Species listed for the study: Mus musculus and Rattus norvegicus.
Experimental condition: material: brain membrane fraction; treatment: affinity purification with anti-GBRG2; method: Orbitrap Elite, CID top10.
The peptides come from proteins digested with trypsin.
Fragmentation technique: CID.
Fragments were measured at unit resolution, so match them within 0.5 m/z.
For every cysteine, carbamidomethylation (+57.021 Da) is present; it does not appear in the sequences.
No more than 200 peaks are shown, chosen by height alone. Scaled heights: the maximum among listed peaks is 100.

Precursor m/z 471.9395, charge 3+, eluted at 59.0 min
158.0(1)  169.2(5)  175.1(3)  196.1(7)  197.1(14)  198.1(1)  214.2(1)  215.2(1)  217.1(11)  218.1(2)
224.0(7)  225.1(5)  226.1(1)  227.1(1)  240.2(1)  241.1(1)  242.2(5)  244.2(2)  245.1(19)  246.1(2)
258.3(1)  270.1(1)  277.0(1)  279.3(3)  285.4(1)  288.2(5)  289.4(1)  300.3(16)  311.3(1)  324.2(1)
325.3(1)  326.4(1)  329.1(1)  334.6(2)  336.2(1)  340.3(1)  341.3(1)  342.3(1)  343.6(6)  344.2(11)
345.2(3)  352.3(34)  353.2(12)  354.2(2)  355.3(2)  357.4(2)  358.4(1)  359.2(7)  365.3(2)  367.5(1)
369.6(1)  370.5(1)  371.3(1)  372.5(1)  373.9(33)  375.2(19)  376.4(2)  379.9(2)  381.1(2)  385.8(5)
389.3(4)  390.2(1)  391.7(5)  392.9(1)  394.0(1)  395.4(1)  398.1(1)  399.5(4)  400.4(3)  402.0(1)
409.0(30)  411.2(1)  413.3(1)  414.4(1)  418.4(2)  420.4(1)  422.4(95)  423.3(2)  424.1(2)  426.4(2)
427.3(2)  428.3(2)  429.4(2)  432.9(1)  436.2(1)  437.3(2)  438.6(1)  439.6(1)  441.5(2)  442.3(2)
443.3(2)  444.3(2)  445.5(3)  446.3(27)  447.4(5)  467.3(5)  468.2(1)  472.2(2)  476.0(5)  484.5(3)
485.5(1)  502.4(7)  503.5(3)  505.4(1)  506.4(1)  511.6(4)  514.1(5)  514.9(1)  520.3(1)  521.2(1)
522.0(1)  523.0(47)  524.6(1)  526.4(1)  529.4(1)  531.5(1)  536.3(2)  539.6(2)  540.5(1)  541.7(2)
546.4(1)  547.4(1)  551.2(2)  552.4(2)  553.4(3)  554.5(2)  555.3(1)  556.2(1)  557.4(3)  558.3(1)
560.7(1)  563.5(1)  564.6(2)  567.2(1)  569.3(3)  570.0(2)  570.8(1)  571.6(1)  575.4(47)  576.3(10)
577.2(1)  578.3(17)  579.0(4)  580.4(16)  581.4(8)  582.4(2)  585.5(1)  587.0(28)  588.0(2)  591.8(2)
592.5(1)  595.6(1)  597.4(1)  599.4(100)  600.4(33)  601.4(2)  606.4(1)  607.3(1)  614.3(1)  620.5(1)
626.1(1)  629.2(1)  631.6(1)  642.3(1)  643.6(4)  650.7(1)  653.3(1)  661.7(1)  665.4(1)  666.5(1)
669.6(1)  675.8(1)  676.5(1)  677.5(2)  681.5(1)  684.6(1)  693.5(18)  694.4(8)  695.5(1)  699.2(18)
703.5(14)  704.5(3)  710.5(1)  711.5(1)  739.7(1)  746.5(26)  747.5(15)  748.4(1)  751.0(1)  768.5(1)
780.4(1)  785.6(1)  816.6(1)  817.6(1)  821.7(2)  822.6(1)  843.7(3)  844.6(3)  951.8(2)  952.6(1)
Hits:
* QLQDILKEASLR, probability 0.99
Modified residues: none
Theoretical neutral mass: 1412.7987 Da
Explained intensity: 30%
Bond coverage: 8 of 11
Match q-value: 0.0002
Precursor neutral mass: 1412.797 Da
Stretches of unproven order: Q1-L2, D4-I5, S10-L11
Peaks accounted for:
ion	m/z
y1	175.1
b2	242.2
y6++	352.3
y3	375.2
y3 M+1	376.4
y7++	409.0
y4	446.3
y4 M+1	447.4
y9++	523.0
y5	575.4
y5 M+1	576.3
b5-H2O	580.4
y10++	587.0
b6-H2O	693.5
b6-H2O M+1	694.4
y6	703.5
y6 M+1	704.5